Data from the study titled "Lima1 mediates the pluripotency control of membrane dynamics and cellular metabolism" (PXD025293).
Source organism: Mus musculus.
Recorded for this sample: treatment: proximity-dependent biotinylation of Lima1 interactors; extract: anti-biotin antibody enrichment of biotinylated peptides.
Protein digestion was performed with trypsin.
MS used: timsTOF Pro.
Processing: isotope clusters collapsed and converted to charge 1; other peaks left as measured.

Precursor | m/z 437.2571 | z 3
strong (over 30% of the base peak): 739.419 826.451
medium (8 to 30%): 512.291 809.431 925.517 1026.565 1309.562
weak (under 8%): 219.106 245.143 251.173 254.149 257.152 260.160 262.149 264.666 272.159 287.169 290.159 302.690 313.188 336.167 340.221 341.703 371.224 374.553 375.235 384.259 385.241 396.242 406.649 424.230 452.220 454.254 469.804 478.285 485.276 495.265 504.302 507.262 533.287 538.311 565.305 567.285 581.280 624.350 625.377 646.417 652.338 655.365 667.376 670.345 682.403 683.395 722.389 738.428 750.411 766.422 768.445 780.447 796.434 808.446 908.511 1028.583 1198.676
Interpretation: LGITVSGGIHISR (confident, 99%)
Modified residues: none
Calculated mass: 1308.7514 Da
Mass error: -1.5 ppm
Cleavages seen: 9 of 12
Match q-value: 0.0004
Taxon: Mus musculus
Peptide ends: one end was not made by the enzyme
Assigned peaks:
254.149 internal-GIT-18
262.149 y2
272.159 internal-GIT
313.188 y5^2+
341.703 y6^2+
375.235 y3
385.241 b4
454.254 y9-18^2+
495.265 y4-17
512.291 y4
625.377 y5
667.376 b8-18
682.403 y6
722.389 y7-17
739.419 y7
780.447 b9-18
808.446 y8-18
809.431 y8-17
826.451 y8
925.517 y9
1026.565 y10